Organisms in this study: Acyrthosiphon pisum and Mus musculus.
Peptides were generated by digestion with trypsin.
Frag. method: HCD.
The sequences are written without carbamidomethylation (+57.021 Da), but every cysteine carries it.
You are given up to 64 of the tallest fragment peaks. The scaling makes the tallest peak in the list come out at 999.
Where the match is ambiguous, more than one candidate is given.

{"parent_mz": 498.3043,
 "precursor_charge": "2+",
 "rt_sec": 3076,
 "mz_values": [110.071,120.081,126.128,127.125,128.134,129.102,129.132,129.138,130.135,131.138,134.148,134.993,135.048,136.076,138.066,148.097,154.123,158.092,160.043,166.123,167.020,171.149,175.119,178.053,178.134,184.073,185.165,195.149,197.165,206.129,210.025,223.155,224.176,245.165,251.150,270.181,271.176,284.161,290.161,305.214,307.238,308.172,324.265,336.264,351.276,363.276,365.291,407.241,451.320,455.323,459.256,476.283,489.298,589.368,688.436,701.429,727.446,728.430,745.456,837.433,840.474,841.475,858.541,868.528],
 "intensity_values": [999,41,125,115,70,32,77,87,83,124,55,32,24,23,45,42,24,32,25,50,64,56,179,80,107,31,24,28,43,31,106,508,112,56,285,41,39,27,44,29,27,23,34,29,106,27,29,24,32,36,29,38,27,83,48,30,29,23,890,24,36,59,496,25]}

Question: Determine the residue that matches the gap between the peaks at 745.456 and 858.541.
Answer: They sit 113.085 apart, and that matches leucine or isoleucine (L/I) (residue mass 113.084).

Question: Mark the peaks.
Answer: 175.12 -> y1 +R, 476.28 -> y4 +STL, 589.37 -> y5 +L, 688.44 -> y6 +V, 745.46 -> y7 +G, 858.54 -> y8 +L, 251.15 -> b2 +HL, 308.17 -> b3 +G, 407.24 -> b4 +V, 158.09 -> y1-NH3, 271.18 -> y2-NH3, 459.26 -> y4-NH3, 727.45 -> y7-H2O, 728.43 -> y7-NH3, 290.16 -> b3-H2O, 223.16 -> a2, 489.30 -> precursor-H2O 2+, 270.18 -> int(LGV), 110.07 -> immonium H

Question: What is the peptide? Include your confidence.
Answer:
* HLGVLSTLR [high, 99%]

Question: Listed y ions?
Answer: y1, y4, y5, y6, y7 and y8.

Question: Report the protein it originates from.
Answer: Solute carrier family 25 member 16 (Slc25a16, Q8C0K5, Mus musculus), residues 73 to 81.

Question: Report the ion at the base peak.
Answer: Ion: immonium H. m/z: 110.071. Corresponds to the immonium ion of histidine.